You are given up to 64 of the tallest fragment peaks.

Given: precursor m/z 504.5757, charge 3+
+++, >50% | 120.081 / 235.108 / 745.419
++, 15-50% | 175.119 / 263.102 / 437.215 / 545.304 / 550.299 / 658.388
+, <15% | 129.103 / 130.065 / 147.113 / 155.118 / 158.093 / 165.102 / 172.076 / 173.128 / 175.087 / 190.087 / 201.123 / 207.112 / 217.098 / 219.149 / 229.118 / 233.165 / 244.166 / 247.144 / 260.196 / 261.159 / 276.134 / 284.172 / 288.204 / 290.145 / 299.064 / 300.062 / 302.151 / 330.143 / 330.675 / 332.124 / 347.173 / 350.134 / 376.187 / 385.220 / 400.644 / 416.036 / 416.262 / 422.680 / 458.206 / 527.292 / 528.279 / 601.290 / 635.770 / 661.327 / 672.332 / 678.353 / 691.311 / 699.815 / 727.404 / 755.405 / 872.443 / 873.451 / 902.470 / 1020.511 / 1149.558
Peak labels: no ion series assigned
Best match: no peptide assigned
Measured neutral mass: 1510.705 Da

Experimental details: Sample from Homo sapiens. Enzyme used for proteolysis: trypsin. Acquired on Q Exactive HF with HCD.